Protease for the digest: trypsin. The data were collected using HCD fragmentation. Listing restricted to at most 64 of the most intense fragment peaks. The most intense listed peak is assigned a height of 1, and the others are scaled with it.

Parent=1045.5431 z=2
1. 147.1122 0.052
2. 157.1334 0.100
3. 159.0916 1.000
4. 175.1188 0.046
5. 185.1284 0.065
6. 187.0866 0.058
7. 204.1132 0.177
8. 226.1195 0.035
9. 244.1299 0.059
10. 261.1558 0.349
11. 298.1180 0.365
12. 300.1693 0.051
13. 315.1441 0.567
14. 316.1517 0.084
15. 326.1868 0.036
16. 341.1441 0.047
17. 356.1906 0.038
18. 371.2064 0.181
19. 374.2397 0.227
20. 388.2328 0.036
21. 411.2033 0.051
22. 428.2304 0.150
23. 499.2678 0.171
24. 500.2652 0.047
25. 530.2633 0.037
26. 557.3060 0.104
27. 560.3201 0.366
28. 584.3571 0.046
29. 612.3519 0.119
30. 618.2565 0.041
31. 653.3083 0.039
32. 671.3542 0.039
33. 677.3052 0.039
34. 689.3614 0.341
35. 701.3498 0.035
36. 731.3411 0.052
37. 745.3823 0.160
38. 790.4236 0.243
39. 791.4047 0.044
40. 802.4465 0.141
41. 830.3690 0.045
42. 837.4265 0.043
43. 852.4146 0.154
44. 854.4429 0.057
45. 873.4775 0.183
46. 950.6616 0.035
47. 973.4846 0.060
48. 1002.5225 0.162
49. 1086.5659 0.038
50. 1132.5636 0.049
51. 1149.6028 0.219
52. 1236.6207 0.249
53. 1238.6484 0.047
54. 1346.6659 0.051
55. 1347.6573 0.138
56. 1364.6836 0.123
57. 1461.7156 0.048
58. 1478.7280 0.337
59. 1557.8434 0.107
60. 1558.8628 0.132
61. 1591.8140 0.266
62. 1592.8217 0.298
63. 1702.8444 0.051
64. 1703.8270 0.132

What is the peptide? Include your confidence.
* ALWQLNQSFEAIEWLNK (99%)

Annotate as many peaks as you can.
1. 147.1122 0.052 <y1+>
2. 157.1334 0.100 <a2+>
3. 159.0916 1.000 <imm(W)>
4. 175.1188 0.046 <unknown>
5. 185.1284 0.065 <b2+>
6. 187.0866 0.058 <unknown>
7. 204.1132 0.177 <unknown>
8. 226.1195 0.035 <unknown>
9. 244.1299 0.059 <y2-NH3+>
10. 261.1558 0.349 <y2+>
11. 298.1180 0.365 <unknown>
12. 300.1693 0.051 <int. LW>
13. 315.1441 0.567 <int. WQ>
14. 316.1517 0.084 <unknown>
15. 326.1868 0.036 <unknown>
16. 341.1441 0.047 <unknown>
17. 356.1906 0.038 <int. QLN>
18. 371.2064 0.181 <b3+>
19. 374.2397 0.227 <y3+>
20. 388.2328 0.036 <unknown>
21. 411.2033 0.051 <unknown>
22. 428.2304 0.150 <int. LWQ>
23. 499.2678 0.171 <b4+>
24. 500.2652 0.047 <unknown>
25. 530.2633 0.037 <unknown>
26. 557.3060 0.104 <unknown>
27. 560.3201 0.366 <y4+>
28. 584.3571 0.046 <a5+>
29. 612.3519 0.119 <b5+>
30. 618.2565 0.041 <unknown>
31. 653.3083 0.039 <unknown>
32. 671.3542 0.039 <y5-H2O+>
33. 677.3052 0.039 <unknown>
34. 689.3614 0.341 <y5+>
35. 701.3498 0.035 <unknown>
36. 731.3411 0.052 <unknown>
37. 745.3823 0.160 <unknown>
38. 790.4236 0.243 <unknown>
39. 791.4047 0.044 <unknown>
40. 802.4465 0.141 <y6+>
41. 830.3690 0.045 <unknown>
42. 837.4265 0.043 <b7-NH3+>
43. 852.4146 0.154 <unknown>
44. 854.4429 0.057 <b7+>
45. 873.4775 0.183 <y7+>
46. 950.6616 0.035 <unknown>
47. 973.4846 0.060 <unknown>
48. 1002.5225 0.162 <y8+>
49. 1086.5659 0.038 <unknown>
50. 1132.5636 0.049 <y9-NH3+>
51. 1149.6028 0.219 <y9+>
52. 1236.6207 0.249 <y10+>
53. 1238.6484 0.047 <unknown>
54. 1346.6659 0.051 <y11-H2O+>
55. 1347.6573 0.138 <y11-NH3+>
56. 1364.6836 0.123 <y11+>
57. 1461.7156 0.048 <y12-NH3+>
58. 1478.7280 0.337 <y12+>
59. 1557.8434 0.107 <unknown>
60. 1558.8628 0.132 <unknown>
61. 1591.8140 0.266 <y13+>
62. 1592.8217 0.298 <y13+ M+1>
63. 1702.8444 0.051 <y14-NH3+>
64. 1703.8270 0.132 <unknown>